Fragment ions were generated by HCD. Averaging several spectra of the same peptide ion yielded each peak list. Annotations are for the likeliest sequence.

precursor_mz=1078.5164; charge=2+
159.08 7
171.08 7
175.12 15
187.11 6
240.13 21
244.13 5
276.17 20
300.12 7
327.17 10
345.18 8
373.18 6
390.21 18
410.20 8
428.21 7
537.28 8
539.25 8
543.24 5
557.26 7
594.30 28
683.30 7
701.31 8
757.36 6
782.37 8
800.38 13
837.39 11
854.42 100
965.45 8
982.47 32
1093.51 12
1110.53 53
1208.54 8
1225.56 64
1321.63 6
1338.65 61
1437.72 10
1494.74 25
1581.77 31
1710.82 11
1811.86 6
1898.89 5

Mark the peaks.
y1 at 175.12, y2 at 276.17, y3 at 390.21, y4 at 537.28, y5 at 594.30, y6 at 757.36, y7 at 854.42, y8 at 982.47, y9 at 1110.53, y10 at 1225.56, y11 at 1338.65, y12 at 1437.72, y13 at 1494.74, y14 at 1581.77, y15 at 1710.82, y16 at 1811.86, y17 at 1898.89, b2 at 159.08, b4 at 345.18, y7-NH3 at 837.39, y8-NH3 at 965.45, y9-NH3 at 1093.51, y10-NH3 at 1208.54, y11-NH3 at 1321.63, b3-H2O at 240.13, b4-H2O at 327.17, b5-H2O at 428.21, b6-H2O at 557.26, b8-H2O at 701.31, b9-H2O at 800.38, internal VS at 187.11, internal SGV at 244.13, internal ESGV at 373.18

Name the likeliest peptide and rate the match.
GTVSTESGVLN[Deamidated]QQPYGFNTR (prob. 99%)

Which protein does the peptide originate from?
Peroxiredoxin OsmC (osmC, P0C0L2), residues 20 to 39.

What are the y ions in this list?
y1, y2, y3, y4, y5, y6, y7, y8, y9, y10, y11, y12, y13, y14, y15, y16 and y17.